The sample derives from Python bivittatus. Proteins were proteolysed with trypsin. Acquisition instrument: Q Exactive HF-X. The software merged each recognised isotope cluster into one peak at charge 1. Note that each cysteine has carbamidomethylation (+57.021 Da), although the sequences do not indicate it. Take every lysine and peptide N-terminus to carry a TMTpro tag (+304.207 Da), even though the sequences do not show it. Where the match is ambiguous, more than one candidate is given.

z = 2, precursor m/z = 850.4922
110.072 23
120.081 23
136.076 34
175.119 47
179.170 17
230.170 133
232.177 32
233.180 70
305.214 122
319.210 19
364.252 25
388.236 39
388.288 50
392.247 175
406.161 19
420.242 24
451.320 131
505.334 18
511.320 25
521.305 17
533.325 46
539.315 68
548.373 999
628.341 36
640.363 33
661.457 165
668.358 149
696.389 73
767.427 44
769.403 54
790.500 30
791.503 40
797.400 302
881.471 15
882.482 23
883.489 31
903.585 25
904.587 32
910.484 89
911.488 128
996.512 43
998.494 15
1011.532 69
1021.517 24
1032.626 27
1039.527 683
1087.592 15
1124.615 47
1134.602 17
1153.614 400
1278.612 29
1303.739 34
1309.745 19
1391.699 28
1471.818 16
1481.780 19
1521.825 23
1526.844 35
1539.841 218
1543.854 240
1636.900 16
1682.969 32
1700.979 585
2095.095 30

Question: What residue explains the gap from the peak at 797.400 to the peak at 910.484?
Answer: Difference 113.084, in line with leucine or isoleucine (L/I) (residue mass 113.084).

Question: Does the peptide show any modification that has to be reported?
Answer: Nope.

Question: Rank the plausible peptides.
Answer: SFEELELPK (99%)

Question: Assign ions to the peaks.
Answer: y2+ (548.373) | b6+ (1039.527) | b4+ (797.400) | b1+ (392.247) | y3+ (661.457) | b3+ (668.358) | y1+ (451.320) | tag ion (305.214) | b5+ (910.484) | a6+ (1011.532) | b2+ (539.315) | a4+ (769.403) | a3+ (640.363) | y4+ (790.500) | y6+ (1032.626) | a2+ (511.320) | y5+ (903.585) | a1+ (364.252) | b6-H2O+ (1021.517) | Imm-F (120.081) | internal FEE (406.161) | b7-H2O+ (1134.602) | b2-H2O+ (521.305)

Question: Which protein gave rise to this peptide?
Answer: Phosphorylase b kinase regulatory subunit (LOC103050612, A0A9F2WKW2), residues 27 to 35.

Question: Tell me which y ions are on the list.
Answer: y1, y2, y3, y4, y5 and y6.

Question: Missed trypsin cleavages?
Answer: No missed cleavages.